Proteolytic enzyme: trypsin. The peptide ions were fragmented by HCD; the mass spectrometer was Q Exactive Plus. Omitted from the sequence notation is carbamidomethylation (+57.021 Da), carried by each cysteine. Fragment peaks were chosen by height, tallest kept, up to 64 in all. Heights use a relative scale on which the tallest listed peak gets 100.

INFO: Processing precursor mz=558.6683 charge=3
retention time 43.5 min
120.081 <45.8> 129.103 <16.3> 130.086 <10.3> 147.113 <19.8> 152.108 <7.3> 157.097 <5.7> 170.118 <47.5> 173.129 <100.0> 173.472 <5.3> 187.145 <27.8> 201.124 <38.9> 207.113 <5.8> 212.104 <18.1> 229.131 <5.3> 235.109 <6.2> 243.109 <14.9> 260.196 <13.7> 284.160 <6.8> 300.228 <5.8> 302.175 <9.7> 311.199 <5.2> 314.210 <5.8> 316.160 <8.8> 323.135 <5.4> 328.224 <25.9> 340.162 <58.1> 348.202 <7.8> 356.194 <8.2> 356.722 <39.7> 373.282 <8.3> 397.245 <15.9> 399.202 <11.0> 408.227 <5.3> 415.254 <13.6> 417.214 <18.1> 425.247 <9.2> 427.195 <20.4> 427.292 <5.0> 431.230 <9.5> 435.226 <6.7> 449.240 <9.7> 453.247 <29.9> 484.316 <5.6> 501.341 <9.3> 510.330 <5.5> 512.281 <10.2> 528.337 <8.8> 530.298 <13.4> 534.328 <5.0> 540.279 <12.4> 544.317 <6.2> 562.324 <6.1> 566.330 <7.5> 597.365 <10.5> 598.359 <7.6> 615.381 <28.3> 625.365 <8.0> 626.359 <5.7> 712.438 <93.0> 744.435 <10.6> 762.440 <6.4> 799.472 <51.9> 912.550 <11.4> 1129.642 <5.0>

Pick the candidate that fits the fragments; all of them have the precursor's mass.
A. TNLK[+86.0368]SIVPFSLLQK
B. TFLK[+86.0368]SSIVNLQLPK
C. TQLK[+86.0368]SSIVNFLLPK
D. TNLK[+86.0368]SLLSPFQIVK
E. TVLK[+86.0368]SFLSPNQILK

E, i.e. TVLK[+86.0368]SFLSPNQILK.

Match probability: 0.90
Explained peaks: 120.081 [imm(F)]; 129.103 [y1-18]; 130.086 [y1-17]; 147.113 [y1]; 173.129 [a2]; 187.145 [y3(2+)]; 201.124 [b2]; 207.113 [SF-28 internal]; 212.104 [PN internal]; 235.109 [SF internal]; 243.109 [NQ internal]; 260.196 [y2]; 300.228 [LK[+86.0368]-28 internal]; 314.210 [b3]; 328.224 [LK[+86.0368] internal]; 340.162 [PNQ internal]; 356.194 [NQI internal]; 356.722 [y6(2+)]; 373.282 [y3]; 397.245 [LK[+86.0368]S-18 internal]; 415.254 [LK[+86.0368]S internal]; 427.195 [SPNQ internal]; 427.292 [VLK[+86.0368] internal]; 431.230 [K[+86.0368]SF-18 internal]; 435.226 [SFLS internal]; 449.240 [K[+86.0368]SF internal]; 453.247 [PNQI internal]; 484.316 [y4-17]; 501.341 [y4]; 510.330 [b4-18]; 528.337 [b4]; 562.324 [LK[+86.0368]SF internal]; 566.330 [PNQIL internal]; 597.365 [b5-18]; 598.359 [y5-17]; 615.381 [b5]; 712.438 [y6]; 744.435 [b6-18]; 762.440 [b6]; 799.472 [y7]; 912.550 [y8]; 1129.642 [y10-17]